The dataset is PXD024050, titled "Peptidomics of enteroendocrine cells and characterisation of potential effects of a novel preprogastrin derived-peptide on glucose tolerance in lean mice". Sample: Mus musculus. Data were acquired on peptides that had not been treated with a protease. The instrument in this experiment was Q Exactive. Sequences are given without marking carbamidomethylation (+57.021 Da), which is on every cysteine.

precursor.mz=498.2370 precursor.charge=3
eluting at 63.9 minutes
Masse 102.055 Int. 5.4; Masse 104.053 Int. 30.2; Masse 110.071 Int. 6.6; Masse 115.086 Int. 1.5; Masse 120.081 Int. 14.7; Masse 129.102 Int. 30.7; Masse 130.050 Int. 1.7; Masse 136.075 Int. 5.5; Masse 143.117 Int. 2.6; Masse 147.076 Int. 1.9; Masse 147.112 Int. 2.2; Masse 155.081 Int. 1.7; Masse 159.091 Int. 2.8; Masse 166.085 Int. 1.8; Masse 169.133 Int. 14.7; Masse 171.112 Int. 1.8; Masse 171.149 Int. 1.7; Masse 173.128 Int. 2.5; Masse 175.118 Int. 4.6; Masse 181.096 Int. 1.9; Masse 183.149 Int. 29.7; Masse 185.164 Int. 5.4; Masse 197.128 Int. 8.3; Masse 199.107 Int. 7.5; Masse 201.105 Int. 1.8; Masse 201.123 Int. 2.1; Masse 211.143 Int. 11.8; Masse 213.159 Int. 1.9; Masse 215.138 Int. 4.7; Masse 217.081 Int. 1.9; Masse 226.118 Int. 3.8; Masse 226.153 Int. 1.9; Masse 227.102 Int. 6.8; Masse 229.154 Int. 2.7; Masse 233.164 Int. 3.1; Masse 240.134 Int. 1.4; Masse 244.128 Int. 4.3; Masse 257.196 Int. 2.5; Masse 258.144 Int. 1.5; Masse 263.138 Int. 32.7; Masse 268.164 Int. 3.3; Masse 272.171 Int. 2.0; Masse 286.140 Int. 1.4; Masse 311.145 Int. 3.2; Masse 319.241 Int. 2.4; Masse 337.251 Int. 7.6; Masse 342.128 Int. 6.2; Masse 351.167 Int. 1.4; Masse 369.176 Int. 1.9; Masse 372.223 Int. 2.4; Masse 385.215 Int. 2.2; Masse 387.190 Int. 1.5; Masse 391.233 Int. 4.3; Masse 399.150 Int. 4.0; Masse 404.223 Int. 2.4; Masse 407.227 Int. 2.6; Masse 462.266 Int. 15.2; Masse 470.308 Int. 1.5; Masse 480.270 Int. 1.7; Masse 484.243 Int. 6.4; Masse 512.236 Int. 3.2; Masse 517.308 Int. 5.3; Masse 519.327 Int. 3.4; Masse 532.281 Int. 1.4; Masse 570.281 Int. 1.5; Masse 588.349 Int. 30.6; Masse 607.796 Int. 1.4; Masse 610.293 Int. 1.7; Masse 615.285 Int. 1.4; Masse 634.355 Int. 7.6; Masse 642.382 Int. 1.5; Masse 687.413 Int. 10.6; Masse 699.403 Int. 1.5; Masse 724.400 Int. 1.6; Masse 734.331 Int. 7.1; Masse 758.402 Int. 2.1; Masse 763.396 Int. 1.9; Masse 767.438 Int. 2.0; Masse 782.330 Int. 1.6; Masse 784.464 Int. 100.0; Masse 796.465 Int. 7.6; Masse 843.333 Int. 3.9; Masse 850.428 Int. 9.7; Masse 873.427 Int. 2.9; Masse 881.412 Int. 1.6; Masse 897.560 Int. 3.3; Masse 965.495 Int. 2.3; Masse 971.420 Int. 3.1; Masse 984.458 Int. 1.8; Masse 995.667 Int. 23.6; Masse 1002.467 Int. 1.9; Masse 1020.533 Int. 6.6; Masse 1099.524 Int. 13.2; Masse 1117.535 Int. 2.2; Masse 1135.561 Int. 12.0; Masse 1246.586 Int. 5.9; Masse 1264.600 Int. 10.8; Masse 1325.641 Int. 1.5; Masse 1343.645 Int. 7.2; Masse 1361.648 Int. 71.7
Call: MPEDGLSEDKKPF
Confidence: 99%
Chemical formula: C65H101N15O23S
Intensity explained: 34%
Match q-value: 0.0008
Neutral mass: 1491.689 Da
Residues the ladder does not order: G5-L6
Peak labels: 102.055 is imm(E), 104.053 is imm(M), 120.081 is imm(F), 166.085 is y(1), 201.105 is a(2), 240.134 is internal-GLS-H2O, 258.144 is internal-GLS, 263.138 is y(2), 286.140 is internal-DGL, 342.128 is internal-PED, 372.223 is internal-DKK, 391.233 is y(3), 399.150 is internal-PEDG, 512.236 is internal-PEDGL, 519.327 is y(4), 634.355 is y(5), 763.396 is y(6), 850.428 is y(7), 1020.533 is y(9), 1135.561 is y(10), 1246.586 is y(11)-H2O, 1264.600 is y(11), 1343.645 is y(12)-H2O, 1361.648 is y(12)